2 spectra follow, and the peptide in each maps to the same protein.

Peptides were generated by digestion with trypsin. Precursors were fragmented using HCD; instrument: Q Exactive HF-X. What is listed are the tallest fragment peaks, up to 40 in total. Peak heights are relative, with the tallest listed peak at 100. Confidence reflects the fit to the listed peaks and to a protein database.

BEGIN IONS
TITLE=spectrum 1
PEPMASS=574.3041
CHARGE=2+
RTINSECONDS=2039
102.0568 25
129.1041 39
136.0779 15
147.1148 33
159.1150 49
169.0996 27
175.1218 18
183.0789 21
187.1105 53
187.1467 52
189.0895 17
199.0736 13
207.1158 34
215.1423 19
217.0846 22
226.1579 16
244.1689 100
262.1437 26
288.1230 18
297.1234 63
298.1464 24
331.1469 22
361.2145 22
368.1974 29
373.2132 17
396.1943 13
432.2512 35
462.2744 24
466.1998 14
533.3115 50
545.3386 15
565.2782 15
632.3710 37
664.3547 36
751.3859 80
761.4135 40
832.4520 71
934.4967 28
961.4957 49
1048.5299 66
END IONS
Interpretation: VSEAESIAVDK 0.99
Ion assignments:
  832.4520 y8+
  1048.5299 y10+
  187.1105 b2+
  961.4957 y9+
  159.1150 a2+
  761.4135 y7+
  129.1041 y1-H2O+
  632.3710 y6+
  432.2512 y4+
  147.1148 y1+
  169.0996 b2-H2O+
  262.1437 y2+
  102.0568 Imm-E
  298.1464 b3-H2O+
  361.2145 y3+
  288.1230 internal SEA
  545.3386 y5+

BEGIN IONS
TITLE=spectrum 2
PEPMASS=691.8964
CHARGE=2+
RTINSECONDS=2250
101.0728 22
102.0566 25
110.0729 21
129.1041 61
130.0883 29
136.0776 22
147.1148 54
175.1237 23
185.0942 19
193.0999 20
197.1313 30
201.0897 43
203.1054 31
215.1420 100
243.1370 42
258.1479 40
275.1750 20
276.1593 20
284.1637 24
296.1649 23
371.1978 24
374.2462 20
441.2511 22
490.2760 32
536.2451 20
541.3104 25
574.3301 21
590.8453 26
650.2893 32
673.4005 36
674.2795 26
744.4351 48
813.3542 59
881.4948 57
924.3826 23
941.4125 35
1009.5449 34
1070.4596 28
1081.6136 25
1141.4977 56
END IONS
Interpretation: TTVSLHAVAEVQK 0.99
Ion assignments:
  129.1041 y1-H2O+
  881.4948 y8+
  147.1148 y1+
  744.4351 y7+
  201.0897 internal AE
  258.1479 y2-NH3+
  673.4005 y6+
  1009.5449 b10+
  203.1054 b2+
  130.0883 y1-NH3+
  590.8453 y11++
  102.0566 Imm-E
  1081.6136 y10+
  541.3104 y10++
  284.1637 b3-H2O+
  371.1978 b4-H2O+
  441.2511 y8++
  101.0728 Imm-Q
  110.0729 Imm-H
  574.3301 y5+
  374.2462 y3+
  275.1750 y2+
  185.0942 b2-H2O+
Probably mixed in: ELAEQYNMEEK (2+), giving b2+ 243.1370, y2+ 276.1593, y4+ 536.2451, y5+ 650.2893, y6+ 813.3542, y7+ 941.4125, y8+ 1070.4596, y9+ 1141.4977

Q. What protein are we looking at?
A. Protein RecA (recA, A0AAW9K4X1, Carnobacterium maltaromaticum).

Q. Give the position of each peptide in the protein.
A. TTVSLHAVAEVQK (72-84), VSEAESIAVDK (352-362).

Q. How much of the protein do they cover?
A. 24 of 384 residues (6%).